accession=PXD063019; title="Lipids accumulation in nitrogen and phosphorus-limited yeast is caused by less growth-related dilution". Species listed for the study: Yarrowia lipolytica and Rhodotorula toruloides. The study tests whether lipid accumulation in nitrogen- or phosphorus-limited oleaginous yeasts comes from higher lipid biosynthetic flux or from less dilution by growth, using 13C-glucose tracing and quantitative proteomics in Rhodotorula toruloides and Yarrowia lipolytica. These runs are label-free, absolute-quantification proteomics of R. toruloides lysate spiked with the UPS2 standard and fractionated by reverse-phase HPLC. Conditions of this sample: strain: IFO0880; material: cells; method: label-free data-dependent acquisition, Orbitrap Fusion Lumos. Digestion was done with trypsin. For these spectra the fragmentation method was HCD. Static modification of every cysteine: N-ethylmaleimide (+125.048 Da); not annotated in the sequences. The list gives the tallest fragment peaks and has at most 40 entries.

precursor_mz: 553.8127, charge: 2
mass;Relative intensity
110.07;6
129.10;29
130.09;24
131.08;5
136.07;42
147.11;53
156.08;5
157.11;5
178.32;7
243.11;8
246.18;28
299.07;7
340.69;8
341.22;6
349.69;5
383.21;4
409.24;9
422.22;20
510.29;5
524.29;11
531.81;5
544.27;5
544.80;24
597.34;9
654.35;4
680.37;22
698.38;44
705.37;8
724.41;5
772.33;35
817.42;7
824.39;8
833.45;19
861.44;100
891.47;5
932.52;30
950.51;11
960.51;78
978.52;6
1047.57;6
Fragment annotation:
147.11,y1
246.18,y2
409.24,y3
510.29,y4
724.41,y6
950.51,y8
383.21,b3
597.34,b5
698.38,b6
349.69,b6++
861.44,b7
960.51,b8
129.10,y1-H2O
130.09,y1-NH3
932.52,y8-H2O
680.37,b6-H2O
340.69,b6-H2O++
422.22,b7-H2O++
833.45,a7
544.80,p-H2O++
136.07,immonium Y
Candidates, best first:
* RPETITYVK: 99%
Mods: none
Mass error: -2.1 ppm
Share of listed intensity explained: 79%
Neutral mass: 1105.611 Da
Order taken from the database: P2-E3, T4-I5